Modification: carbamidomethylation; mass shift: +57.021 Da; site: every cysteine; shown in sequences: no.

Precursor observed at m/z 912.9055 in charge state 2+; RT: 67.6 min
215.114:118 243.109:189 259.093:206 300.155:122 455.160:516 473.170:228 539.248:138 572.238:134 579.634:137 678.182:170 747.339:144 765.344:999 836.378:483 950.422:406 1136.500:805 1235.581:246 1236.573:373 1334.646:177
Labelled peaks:
ion	m/z
y5	539.248
y7 +PE	765.344
y8 +A	836.378
y9 +N	950.422
y10 +W	1136.500
y11 +V	1235.581
y12 +V	1334.646
b2 +EE	259.093
y7-H2O	747.339
b4-H2O	473.170
b5-H2O	572.238
Proposed peptides: {"EEMTVVWNAPEYDGGK": "99%"}
Modified residues: none; Precursor mass error: -3.9 ppm; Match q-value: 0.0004; Organism: Mus musculus; Neutral mass: 1823.796 Da

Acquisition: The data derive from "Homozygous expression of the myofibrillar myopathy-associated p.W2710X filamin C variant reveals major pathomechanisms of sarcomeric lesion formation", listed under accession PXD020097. The sample was obtained from Mus musculus. The study examines homozygous knock-in mice carrying the myofibrillar myopathy-associated filamin C p.W2711X truncation to uncover mechanisms of sarcomeric lesion formation. Type I and type II fibers were laser-microdissected from soleus muscle of homozygous and wild-type mice and compared by label-free spectral-counting proteomics. Proteins were cut into peptides with trypsin. The measurements were made on Q Exactive.